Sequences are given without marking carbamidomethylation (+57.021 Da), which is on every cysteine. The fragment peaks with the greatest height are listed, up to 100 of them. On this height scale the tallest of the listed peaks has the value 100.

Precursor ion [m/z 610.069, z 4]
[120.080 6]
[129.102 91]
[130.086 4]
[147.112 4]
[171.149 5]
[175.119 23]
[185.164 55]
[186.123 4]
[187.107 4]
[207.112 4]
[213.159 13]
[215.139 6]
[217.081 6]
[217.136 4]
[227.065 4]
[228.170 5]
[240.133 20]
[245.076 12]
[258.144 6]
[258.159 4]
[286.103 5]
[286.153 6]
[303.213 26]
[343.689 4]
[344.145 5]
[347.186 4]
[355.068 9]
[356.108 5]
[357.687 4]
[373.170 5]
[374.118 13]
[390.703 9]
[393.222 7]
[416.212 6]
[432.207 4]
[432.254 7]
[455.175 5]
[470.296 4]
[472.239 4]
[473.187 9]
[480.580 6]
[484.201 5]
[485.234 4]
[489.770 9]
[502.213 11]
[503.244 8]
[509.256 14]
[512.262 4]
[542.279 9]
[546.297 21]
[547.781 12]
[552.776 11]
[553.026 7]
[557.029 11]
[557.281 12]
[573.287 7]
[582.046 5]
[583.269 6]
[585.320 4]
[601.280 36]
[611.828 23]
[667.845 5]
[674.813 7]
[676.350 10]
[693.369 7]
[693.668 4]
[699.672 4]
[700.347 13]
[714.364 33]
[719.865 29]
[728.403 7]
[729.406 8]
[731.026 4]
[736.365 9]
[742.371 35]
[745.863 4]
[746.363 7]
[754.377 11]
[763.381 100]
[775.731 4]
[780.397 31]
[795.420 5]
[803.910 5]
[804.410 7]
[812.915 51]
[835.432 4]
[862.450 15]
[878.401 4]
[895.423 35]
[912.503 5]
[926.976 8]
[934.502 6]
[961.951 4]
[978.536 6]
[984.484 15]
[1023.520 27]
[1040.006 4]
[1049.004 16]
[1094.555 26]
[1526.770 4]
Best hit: LVKEDEVVSSEKAKDSFNEKR [99%]
PTMs: none; Calculated monoisotopic mass: 2436.2496 Da; Bonds covered: 19 of 20; From protein: Reticulon-4 (RTN4, Q9NQC3); Protein positions: 353-373; Observed mass: 2436.247 Da
Fragment ions: y1 175.119; y2 303.213; y3 432.254; y4 546.297; y5 693.369; y5(2+) 347.186; y6 780.397; y6(2+) 390.703; y7 895.423; y8 1023.520; y8(2+) 512.262; y9 1094.555; y9(2+) 547.781; y10(2+) 611.828; y11(2+) 676.350; y12(2+) 719.865; y13(2+) 763.381; y13(3+) 509.256; y14(2+) 812.915; y14(3+) 542.279; y15(2+) 862.450; y16(2+) 926.976; y17(2+) 984.484; y18(2+) 1049.004; y18(3+) 699.672; y19(3+) 742.371; y19(4+) 557.029; b2 213.159; b4 470.296; b5 585.320; b6 714.364; b6(2+) 357.687; b8 912.503; y7-NH3 878.401; y13-H2O(2+) 754.377; y14-H2O(2+) 803.910; y14-NH3(2+) 804.410; y18-H2O(2+) 1040.006; b7-H2O 795.420; a2 185.164; internal VS 187.107; internal SE 217.081; internal ED-H2O 227.065; internal VK 228.170; internal KE-H2O 240.133; internal ED 245.076; internal KE 258.144; internal DEV 344.145; internal EDE-H2O 356.108; internal KED 373.170; internal EDE 374.118; internal SEKA 416.212; internal SSEK 432.207; internal VKED 472.239; internal EDEV 473.187; internal KEDE 502.213; Imm-F 120.080; y19(4+) M+1 557.281

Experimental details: Origin (species): Homo sapiens. Sample conditions: clinical group: histologically normal; time: fetal; material: heart; extract: basic reversed-phase peptide fractionation; method: basic reversed-phase fractionation, LTQ Orbitrap Elite; fraction: 13. Enzyme: trypsin. Fragmentation used: HCD.